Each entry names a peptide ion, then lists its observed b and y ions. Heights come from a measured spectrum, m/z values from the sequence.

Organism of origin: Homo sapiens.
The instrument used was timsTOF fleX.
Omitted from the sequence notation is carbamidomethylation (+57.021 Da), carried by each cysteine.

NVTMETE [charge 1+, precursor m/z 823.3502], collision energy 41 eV
214.119	306	b2
249.108	383	y2
315.166	556	b3
378.151	400	y3
446.207	121	b4
509.191	573	y4
575.249	999	b5
610.239	926	y5
676.297	879	b6

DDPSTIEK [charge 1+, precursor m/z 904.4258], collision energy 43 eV
490.287	352	y4
577.319	352	y5
629.278	223	b6
674.372	999	y6
758.320	230	b7
789.399	331	y7

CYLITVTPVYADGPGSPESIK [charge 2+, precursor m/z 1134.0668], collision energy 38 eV
437.185	999	b3
550.269	554	b4
573.324	673	y5
750.385	554	b6
814.430	348	y8
851.433	576	b7
871.452	532	y9
1047.554	489	b9
1057.516	500	y11
1416.701	652	y14
1517.748	109	y15

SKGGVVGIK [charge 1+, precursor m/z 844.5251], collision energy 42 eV
416.287	283	y4
429.246	592	b5
528.314	310	b6
572.377	902	y6
629.398	469	y7
698.420	999	b8
757.493	495	y8

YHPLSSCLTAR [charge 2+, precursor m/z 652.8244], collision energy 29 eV
301.130	680	b2
707.350	77	y6
794.383	198	y7
907.467	482	y8
1004.519	999	y9

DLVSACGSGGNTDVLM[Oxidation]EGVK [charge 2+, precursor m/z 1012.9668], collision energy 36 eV
703.308	545	b7
904.383	999	b10
1121.551	500	y10
1235.594	818	y12
1322.626	227	y13

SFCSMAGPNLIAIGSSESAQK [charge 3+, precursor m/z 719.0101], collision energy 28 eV
346.208	409	y3
395.138	659	b3
433.241	310	y4
453.730	560	y9²⁺
482.170	182	b4
489.249	379	y10²⁺
545.791	424	y11²⁺
562.283	575	y5
613.211	628	b5
649.315	424	y6
684.248	802	b6
736.347	356	y7
736.391	310	y15²⁺
741.269	379	b7
771.910	568	y16²⁺
793.369	999	y8
837.430	605	y17²⁺
880.946	575	y18²⁺
906.453	477	y9
952.365	151	b9
960.961	447	y19²⁺
977.490	545	y10
1065.449	303	b10
1090.574	68	y11
1203.658	431	y12
1249.570	166	b12
1362.654	515	b13
1471.775	83	y15

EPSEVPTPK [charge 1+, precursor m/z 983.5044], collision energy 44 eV
345.213	709	y3
442.266	999	y4
541.334	859	y5
542.246	677	b5
740.346	107	b7
854.462	215	y8